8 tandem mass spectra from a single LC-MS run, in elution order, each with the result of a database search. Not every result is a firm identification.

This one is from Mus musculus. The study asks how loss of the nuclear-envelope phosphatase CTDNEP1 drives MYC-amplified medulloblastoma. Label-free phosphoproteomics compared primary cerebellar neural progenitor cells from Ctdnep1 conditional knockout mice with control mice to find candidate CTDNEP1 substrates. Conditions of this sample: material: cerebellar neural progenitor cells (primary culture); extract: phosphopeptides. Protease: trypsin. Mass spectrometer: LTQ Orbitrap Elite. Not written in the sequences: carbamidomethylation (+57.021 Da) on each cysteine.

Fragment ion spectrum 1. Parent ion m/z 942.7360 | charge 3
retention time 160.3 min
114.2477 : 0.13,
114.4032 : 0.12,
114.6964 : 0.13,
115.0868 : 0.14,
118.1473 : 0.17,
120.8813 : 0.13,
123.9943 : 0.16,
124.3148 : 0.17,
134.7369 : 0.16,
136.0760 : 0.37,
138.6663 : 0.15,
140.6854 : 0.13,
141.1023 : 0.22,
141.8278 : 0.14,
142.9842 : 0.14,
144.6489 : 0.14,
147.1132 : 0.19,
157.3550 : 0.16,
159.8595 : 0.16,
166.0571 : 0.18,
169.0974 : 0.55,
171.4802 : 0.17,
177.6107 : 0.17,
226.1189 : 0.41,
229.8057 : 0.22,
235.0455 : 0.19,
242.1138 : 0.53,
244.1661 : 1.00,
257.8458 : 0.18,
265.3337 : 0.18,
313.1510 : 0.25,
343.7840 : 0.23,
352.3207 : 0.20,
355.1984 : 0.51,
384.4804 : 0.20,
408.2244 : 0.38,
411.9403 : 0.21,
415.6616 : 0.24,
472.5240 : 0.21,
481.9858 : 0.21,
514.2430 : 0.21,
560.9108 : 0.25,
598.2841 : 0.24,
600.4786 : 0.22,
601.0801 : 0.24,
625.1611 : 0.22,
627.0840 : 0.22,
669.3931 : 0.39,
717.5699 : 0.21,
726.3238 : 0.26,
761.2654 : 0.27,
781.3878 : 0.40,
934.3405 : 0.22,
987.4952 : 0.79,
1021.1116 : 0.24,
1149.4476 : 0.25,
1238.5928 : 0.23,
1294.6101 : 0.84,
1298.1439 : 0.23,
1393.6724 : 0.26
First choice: TAS[Phospho]ISSS[Phospho]PSEGTPAVGSYGCTPQSLPK
Estimated confidence: less likely, 20%
Other possibilities: T[Phospho]ASISSS[Phospho]PSEGTPAVGSYGCTPQSLPK - less likely, 15%; TASISSS[Phospho]PSEGT[Phospho]PAVGSYGCTPQSLPK - less likely, 10%; TASISSS[Phospho]PS[Phospho]EGTPAVGSYGCTPQSLPK - less likely, 5%; something else - about even, 50%
Too few site-determining ions to place the modification firmly.
Fragment assignments (first sequence): 136.08 = imm Y, 147.11 = y1, 242.11 = b3-H3PO4, 244.17 = y2, 313.15 = internal PQS, 355.20 = b4-H3PO4, 669.39 = y6, 781.39 = y15^2, 987.50 = y9, 1294.61 = y12, 1393.67 = y13

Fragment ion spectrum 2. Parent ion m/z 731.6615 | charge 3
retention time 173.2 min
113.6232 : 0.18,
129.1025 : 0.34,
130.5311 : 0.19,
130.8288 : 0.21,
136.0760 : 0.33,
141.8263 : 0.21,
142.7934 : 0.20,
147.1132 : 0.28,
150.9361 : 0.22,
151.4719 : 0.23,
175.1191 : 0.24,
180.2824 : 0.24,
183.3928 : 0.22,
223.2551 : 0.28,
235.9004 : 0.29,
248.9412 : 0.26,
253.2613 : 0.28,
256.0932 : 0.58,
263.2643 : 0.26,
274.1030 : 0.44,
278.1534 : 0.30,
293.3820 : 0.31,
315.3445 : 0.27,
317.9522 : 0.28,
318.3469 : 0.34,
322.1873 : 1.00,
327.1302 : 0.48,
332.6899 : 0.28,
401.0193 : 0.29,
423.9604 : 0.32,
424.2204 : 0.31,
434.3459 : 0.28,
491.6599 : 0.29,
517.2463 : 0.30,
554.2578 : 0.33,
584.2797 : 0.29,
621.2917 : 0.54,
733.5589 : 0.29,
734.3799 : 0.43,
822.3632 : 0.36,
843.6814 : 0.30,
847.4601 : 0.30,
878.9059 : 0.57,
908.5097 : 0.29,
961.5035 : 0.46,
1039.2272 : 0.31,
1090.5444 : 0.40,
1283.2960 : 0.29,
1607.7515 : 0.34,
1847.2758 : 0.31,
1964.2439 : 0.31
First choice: DSAYISSS[Phospho]PLGSHQVFDFR
Estimated confidence: less likely, 35%
Other possibilities: DSAYISSSPLGS[Phospho]HQVFDFR - less likely, 35%; DSAYISS[Phospho]SPLGSHQVFDFR - less likely, 10%; DSAYIS[Phospho]SSPLGSHQVFDFR - less likely, 5%
Too few site-determining ions to place the modification firmly.
Fragment assignments (first sequence): 136.08 = imm Y, 175.12 = y1, 256.09 = b3-H2O, 274.10 = b3, 322.19 = y2, 584.28 = y4, 822.36 = y14^2, 878.91 = y15^2

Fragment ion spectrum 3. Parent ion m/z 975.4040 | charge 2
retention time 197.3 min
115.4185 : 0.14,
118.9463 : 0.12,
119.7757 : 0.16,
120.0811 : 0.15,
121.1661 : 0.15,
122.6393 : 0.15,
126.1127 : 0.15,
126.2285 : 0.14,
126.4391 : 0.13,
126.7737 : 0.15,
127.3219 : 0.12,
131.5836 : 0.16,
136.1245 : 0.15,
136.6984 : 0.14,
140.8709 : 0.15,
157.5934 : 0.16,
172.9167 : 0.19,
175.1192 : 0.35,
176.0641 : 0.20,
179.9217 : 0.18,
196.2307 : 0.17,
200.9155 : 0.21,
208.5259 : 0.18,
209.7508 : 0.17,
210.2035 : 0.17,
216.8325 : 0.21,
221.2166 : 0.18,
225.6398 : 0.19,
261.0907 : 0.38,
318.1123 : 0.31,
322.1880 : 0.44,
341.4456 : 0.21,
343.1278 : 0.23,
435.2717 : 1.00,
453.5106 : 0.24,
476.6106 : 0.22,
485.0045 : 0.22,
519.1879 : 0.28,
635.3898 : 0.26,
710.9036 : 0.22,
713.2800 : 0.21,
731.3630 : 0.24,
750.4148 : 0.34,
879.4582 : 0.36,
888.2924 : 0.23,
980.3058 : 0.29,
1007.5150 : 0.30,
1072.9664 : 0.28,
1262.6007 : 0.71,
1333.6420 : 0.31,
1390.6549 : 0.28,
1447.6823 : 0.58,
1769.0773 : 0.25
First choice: [Acetyl]-AM[Oxidation]GSGGAGS[Phospho]EQEDTVLFR
Estimated confidence: almost certain, 99%
Mods: acetylation on the N-terminus, oxidation on M2 and phosphorylation on S9
Fragment assignments: 120.08 = imm F, 175.12 = y1, 261.09 = b2, 318.11 = b3, 322.19 = y2, 435.27 = y3, 519.19 = b6, 635.39 = y5, 750.41 = y6, 879.46 = y7, 1007.52 = y8, 1262.60 = y11-H3PO4, 1333.64 = y12-H3PO4, 1390.65 = y13-H3PO4, 1447.68 = y14-H3PO4

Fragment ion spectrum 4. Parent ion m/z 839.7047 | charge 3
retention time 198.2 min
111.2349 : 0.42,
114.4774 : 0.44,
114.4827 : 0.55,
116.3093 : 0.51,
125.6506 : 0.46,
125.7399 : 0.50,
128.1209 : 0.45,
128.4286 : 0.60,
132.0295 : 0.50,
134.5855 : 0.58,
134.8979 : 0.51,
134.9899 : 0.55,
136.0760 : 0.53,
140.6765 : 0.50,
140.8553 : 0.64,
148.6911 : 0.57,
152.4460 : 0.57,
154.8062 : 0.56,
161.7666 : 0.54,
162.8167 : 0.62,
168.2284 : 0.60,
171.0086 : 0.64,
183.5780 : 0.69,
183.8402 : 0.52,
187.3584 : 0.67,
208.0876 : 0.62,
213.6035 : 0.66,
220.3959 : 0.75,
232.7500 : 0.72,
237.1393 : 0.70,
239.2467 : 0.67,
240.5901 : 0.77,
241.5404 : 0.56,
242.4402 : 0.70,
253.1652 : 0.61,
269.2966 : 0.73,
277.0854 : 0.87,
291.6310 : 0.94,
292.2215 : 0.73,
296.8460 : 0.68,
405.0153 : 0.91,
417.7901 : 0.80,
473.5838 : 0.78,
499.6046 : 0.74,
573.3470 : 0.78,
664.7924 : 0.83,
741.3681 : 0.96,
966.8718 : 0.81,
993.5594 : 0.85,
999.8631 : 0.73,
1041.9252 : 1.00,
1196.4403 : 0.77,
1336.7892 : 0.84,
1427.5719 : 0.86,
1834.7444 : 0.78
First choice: not identified

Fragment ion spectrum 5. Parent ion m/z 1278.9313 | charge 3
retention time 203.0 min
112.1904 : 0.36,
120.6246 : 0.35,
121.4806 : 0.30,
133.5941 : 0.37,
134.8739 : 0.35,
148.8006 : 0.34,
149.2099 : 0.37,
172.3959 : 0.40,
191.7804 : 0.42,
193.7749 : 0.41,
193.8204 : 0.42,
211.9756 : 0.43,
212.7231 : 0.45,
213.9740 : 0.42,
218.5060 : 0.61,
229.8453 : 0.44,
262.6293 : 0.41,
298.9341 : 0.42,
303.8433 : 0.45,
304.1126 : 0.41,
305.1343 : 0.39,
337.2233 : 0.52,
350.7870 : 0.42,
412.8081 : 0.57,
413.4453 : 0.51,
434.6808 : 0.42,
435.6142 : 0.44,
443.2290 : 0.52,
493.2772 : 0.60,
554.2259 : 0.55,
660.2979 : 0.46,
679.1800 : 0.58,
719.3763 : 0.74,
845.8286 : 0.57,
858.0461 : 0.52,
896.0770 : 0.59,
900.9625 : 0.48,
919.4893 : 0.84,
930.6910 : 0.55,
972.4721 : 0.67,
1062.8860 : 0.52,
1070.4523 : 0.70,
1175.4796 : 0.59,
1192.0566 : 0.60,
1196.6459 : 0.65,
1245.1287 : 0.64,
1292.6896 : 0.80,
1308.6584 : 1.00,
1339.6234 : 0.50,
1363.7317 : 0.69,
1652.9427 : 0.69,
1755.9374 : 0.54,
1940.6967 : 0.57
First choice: T[Phospho]SDSKEEIKEPESFNAAAQEAEAPYISIACDLIK
Estimated confidence: less likely, 30%
Other possibilities: TSDS[Phospho]KEEIKEPESFNAAAQEAEAPYISIACDLIK - less likely, 15%; TS[Phospho]DSKEEIKEPESFNAAAQEAEAPYISIACDLIK - less likely, 10%; something else - about even, 45%
Too few site-determining ions to place the modification firmly.
Fragment assignments (first sequence): 719.38 = y6, 919.49 = y8, 1292.69 = y11, 1363.73 = y12

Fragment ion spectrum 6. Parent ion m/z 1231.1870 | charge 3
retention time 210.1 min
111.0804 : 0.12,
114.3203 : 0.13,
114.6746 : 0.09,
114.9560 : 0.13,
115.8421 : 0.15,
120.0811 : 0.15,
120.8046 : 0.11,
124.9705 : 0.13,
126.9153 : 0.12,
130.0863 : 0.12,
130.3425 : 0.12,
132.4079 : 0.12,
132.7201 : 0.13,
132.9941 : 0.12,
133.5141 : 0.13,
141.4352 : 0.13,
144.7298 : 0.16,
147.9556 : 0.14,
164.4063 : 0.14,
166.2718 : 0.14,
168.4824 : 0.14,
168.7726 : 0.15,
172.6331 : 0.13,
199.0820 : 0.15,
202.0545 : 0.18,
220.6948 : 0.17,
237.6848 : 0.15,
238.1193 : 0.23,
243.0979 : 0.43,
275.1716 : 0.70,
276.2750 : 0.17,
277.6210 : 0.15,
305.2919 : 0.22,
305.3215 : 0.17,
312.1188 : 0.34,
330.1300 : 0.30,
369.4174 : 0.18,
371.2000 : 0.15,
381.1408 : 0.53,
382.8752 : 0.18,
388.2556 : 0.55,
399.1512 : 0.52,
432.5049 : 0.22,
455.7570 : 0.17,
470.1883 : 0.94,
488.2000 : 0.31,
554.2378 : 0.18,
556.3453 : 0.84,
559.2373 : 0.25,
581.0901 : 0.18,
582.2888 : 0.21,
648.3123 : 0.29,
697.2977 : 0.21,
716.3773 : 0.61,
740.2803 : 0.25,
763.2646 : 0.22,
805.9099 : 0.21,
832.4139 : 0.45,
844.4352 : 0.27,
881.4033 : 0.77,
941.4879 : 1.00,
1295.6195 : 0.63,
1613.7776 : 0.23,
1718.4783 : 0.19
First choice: [Acetyl]-AESSAATQS[Phospho]PSVSSSSSGAEPSALGGGGGS[Phospho]PGACPALGAK
Estimated confidence: more likely than not, 80%
Other possibilities: something else - less likely, 20%
Fragment assignments: 130.09 = y1-NH3, 243.10 = b2, 275.17 = y3, 312.12 = b3-H2O, 330.13 = b3, 388.26 = y4, 399.15 = b4-H2O, 470.19 = b5-H2O, 488.20 = b5, 554.24 = internal PGACPA, 556.35 = y6, 559.24 = b6, 648.31 = y16-H3PO4^2, 697.30 = y16^2, 716.38 = y7, 832.41 = y20-H3PO4^2, 844.44 = y9, 881.40 = y20^2, 941.49 = y10, 1295.62 = y16-H3PO4

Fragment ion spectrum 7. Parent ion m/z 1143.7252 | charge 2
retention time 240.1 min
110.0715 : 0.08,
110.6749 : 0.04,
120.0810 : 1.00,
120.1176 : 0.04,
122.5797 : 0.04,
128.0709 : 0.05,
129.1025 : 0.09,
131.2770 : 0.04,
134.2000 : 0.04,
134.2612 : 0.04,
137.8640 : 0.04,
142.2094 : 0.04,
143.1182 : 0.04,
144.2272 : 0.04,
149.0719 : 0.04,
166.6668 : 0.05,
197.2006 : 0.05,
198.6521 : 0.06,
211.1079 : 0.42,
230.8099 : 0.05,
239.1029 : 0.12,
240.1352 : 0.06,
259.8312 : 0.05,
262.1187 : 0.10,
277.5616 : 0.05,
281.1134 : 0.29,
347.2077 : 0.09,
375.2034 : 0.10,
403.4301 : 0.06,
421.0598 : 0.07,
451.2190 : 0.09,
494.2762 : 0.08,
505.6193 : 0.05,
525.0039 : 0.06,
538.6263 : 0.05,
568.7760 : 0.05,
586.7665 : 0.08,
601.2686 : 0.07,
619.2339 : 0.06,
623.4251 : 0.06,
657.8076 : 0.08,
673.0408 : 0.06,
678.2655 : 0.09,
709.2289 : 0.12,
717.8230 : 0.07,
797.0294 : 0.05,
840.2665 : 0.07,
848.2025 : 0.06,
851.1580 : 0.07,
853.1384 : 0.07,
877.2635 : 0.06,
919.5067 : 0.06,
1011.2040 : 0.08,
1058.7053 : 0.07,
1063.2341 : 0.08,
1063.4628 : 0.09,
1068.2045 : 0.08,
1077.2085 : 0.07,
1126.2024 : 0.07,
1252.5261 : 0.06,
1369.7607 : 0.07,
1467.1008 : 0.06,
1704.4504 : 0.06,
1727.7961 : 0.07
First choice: no reliable match

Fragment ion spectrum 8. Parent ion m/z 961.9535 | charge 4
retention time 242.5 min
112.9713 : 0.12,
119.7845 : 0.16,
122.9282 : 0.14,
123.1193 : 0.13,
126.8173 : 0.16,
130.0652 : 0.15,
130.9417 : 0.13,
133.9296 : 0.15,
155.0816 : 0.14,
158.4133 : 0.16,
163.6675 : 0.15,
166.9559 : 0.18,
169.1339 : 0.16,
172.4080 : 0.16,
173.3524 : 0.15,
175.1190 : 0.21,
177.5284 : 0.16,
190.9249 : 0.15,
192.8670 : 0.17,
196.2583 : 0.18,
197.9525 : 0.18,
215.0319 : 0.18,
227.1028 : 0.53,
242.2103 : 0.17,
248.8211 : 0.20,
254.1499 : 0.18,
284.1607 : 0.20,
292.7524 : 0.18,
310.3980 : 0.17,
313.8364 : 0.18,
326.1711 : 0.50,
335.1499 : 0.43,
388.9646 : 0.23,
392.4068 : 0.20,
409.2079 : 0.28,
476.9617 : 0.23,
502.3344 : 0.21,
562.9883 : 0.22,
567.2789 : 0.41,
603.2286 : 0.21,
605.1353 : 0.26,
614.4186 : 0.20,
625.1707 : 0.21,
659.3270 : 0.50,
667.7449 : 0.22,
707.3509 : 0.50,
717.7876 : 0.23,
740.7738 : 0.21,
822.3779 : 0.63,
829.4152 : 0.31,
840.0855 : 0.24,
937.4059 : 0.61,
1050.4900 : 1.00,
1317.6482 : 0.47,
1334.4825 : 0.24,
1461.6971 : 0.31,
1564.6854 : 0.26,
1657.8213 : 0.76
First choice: LAS[Phospho]PSGS[Phospho]TSSGLEVVAPEVTSAPVSGPGILDDSATICR
Estimated confidence: less likely, 15%
Other possibilities: LAS[Phospho]PSGSTS[Phospho]SGLEVVAPEVTSAPVSGPGILDDSATICR - less likely, 15%; LAS[Phospho]PSGSTSS[Phospho]GLEVVAPEVTSAPVSGPGILDDSATICR - less likely, 15%; LAS[Phospho]PS[Phospho]GSTSSGLEVVAPEVTSAPVSGPGILDDSATICR - less likely, 15%; something else - about even, 40%
Too few site-determining ions to place the modification firmly.
Fragment assignments (first sequence): 155.08 = internal GP, 175.12 = y1, 227.10 = internal PE, 254.15 = b3-H3PO4, 284.16 = internal PVS, 326.17 = internal PEV, 335.15 = y2, 659.33 = y12^2, 707.35 = y6, 822.38 = y7, 829.42 = y16^2, 937.41 = y8, 1050.49 = y9, 1317.65 = y12, 1334.48 = b13, 1461.70 = y14, 1657.82 = y16